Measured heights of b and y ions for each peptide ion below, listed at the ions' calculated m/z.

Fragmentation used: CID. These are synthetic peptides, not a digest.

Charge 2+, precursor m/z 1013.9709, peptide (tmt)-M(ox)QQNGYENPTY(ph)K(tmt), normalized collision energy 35
	376.276: 50.00 y1+
	377.206: 9.00 b1+
	505.264: 21.00 b2+
	530.749: 1.00 y6++
	619.305: 12.00 y2+
	633.323: 11.00 b3+
	720.353: 8.00 y3+
	747.366: 17.00 b4+
	804.387: 9.00 b5+
	817.406: 100.00 y4+
	931.449: 58.01 y5+
	967.451: 24.00 b6+
	1060.491: 3.00 y6+
	1096.493: 46.00 b7+
	1210.536: 60.01 b8+
	1223.555: 9.00 y7+
	1280.576: 33.01 y8+
	1307.589: 2.00 b9+
	1394.619: 15.00 y9+
	1408.636: 7.00 b10+
	1651.666: 8.00 b11+

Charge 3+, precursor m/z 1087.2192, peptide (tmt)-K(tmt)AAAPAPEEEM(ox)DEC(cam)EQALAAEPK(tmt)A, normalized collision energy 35
	365.255: 2.00 b3++
	400.773: 3.00 b4++
	447.313: 3.00 y2+
	449.300: 2.00 b5++
	484.818: 7.00 b6++
	544.366: 100.00 y3+
	587.428: 7.00 b1+
	597.866: 3.00 b8++
	658.465: 6.00 b2+
	662.387: 3.00 b9++
	673.408: 33.01 y4+
	708.871: 1.00 y11++
	726.909: 10.00 b10++
	729.502: 11.00 b3+
	744.445: 50.98 y5+
	773.393: 2.00 y12++
	800.539: 33.01 b4+
	815.482: 72.02 y6+
	857.940: 18.01 b12++
	897.592: 2.00 b5+
	922.461: 16.00 b13++
	928.567: 36.01 y7+
	968.629: 26.00 b6+
	999.604: 21.00 y8+
	1002.476: 14.00 b14++
	1033.466: 4.00 y16++
	1065.682: 3.00 b7+
	1066.998: 56.98 b15++
	1127.662: 10.00 y9+
	1131.027: 37.99 b16++
	1146.514: 5.00 y18++
	1166.546: 54.00 b17++
	1182.033: 1.00 y19++
	1194.725: 3.00 b8+
	1230.559: 4.00 y20++
	1256.705: 7.00 y10+
	1258.606: 66.99 b19++
	1294.125: 7.00 b20++
	1323.767: 4.00 b9+
	1337.115: 2.00 y23++
	1416.735: 5.00 y11+
	1452.810: 3.00 b10+
	1545.778: 3.00 y12+
	1599.845: 1.00 b11+
	1714.872: 2.00 b12+

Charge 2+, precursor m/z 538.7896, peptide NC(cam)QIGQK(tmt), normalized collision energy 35
	275.081: 17.00 b2+
	376.276: 43.99 y1+
	401.753: 6.00 y5++
	403.139: 28.00 b3+
	481.768: 17.00 y6++
	504.334: 21.00 y2+
	516.224: 62.01 b4+
	561.356: 100.00 y3+
	573.245: 6.00 b5+
	674.440: 31.01 y4+
	701.304: 18.99 b6+
	802.498: 24.00 y5+

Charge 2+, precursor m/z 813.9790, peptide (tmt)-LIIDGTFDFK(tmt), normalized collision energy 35
	343.254: 29.00 b1+
	376.276: 9.00 y1+
	456.338: 43.99 b2+
	523.344: 75.00 y2+
	569.422: 22.00 b3+
	586.313: 2.00 y8++
	638.371: 8.00 y3+
	684.449: 100.00 b4+
	741.471: 6.00 b5+
	785.440: 21.00 y4+
	842.518: 6.00 b6+
	886.487: 5.00 y5+
	943.509: 85.99 y6+
	989.587: 4.00 b7+
	1058.536: 23.00 y7+
	1104.614: 52.98 b8+
	1171.620: 25.00 y8+
	1251.682: 4.00 b9+
	1284.704: 17.00 y9+

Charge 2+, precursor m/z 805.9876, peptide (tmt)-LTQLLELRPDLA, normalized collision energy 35
	343.254: 4.00 b1+
	415.219: 1.00 y4+
	444.302: 2.00 b2+
	571.320: 2.00 y5+
	572.361: 5.00 b3+
	598.882: 15.00 b8++
	684.404: 29.00 y6+
	685.445: 16.00 b4+
	704.922: 100.00 b10++
	761.464: 10.00 b11++
	798.529: 3.00 b5+
	813.446: 2.00 y7+
	926.531: 6.00 y8+
	927.571: 31.01 b6+
	1039.615: 4.00 y9+
	1040.655: 5.00 b7+
	1167.673: 3.00 y10+
	1196.756: 2.00 b8+
	1268.721: 10.00 y11+

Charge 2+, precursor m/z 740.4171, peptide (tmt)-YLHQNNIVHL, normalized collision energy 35
	269.161: 26.00 y2+
	368.229: 9.00 y3+
	393.234: 5.00 b1+
	443.243: 3.00 b5++
	481.313: 2.00 y4+
	500.264: 16.00 b6++
	506.318: 6.00 b2+
	544.304: 1.00 y9++
	556.806: 40.99 b7++
	595.356: 4.00 y5+
	606.340: 33.01 b8++
	643.377: 12.00 b3+
	674.870: 100.00 b9++
	709.399: 8.00 y6+
	771.435: 7.00 b4+
	837.458: 3.00 y7+
	885.478: 6.00 b5+
	974.517: 6.00 y8+
	999.521: 8.00 b6+
	1087.601: 4.00 y9+
	1112.605: 34.01 b7+
	1211.673: 87.01 b8+

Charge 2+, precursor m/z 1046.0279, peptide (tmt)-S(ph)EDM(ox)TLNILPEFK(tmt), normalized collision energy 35
	376.276: 6.00 y1+
	397.169: 2.00 b1+
	523.344: 16.00 y2+
	526.211: 1.00 b2+
	641.238: 13.00 b3+
	652.387: 2.00 y3+
	749.440: 100.00 y4+
	788.273: 3.00 b4+
	862.524: 36.01 y5+
	889.321: 2.00 b5+
	975.608: 11.00 y6+
	1002.405: 5.00 b6+
	1089.651: 16.00 y7+
	1116.448: 5.00 b7+
	1202.735: 7.00 y8+
	1229.532: 15.00 b8+
	1303.782: 5.00 y9+
	1342.616: 31.01 b9+
	1450.818: 12.00 y10+
	1565.845: 2.00 y11+
	1568.712: 3.00 b11+
	1694.887: 2.00 y12+
	1715.780: 2.00 b12+

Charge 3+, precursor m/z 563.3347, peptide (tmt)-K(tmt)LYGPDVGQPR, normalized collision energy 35
	175.119: 4.23 y1+
	272.172: 9.86 y2+
	294.218: 19.71 b1++
	350.760: 50.68 b2++
	384.704: 2.82 y7++
	432.291: 61.96 b3++
	457.252: 12.67 y4+
	460.802: 40.84 b4++
	494.746: 2.82 y9++
	509.328: 9.86 b5++
	551.288: 9.86 y10++
	556.320: 95.75 y5+
	566.842: 25.34 b6++
	587.428: 7.04 b1+
	616.376: 21.13 b7++
	644.887: 33.81 b8++
	671.347: 7.04 y6+
	700.512: 12.67 b2+
	708.916: 100.00 b9++
	757.443: 22.53 b10++
	768.400: 38.04 y7+
	825.421: 38.04 y8+
	863.576: 5.63 b3+
	920.597: 9.86 b4+
	988.485: 12.67 y9+
	1101.569: 5.63 y10+

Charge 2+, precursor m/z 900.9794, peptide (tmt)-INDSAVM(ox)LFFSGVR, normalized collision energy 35
	572.324: 100.00 b3+
	730.393: 11.11 b5+
	829.462: 22.22 b6+
	1229.635: 44.43 y11+

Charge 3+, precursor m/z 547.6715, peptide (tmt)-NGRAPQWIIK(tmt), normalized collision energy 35
	188.642: 2.00 y1++
	279.172: 24.00 b3++
	301.726: 3.00 y3++
	314.690: 11.00 b4++
	344.213: 6.00 b1+
	363.216: 3.00 b5++
	376.276: 46.00 y1+
	394.765: 2.00 y4++
	401.235: 4.00 b2+
	427.246: 24.00 b6++
	458.795: 1.00 y5++
	489.360: 100.00 y2+
	507.321: 6.00 y6++
	520.285: 31.01 b7++
	557.336: 3.00 b3+
	576.827: 28.00 b8++
	602.444: 39.99 y3+
	620.890: 3.00 y8++
	628.373: 2.00 b4+
	633.369: 28.00 b9++
	649.401: 16.00 y9++
	725.426: 2.00 b5+
	788.523: 22.00 y4+
	853.484: 5.00 b6+
	916.582: 2.00 y5+
	1013.635: 11.00 y6+
	1039.563: 2.00 b7+
	1084.672: 2.00 y7+
	1152.648: 4.00 b8+
	1265.732: 3.00 b9+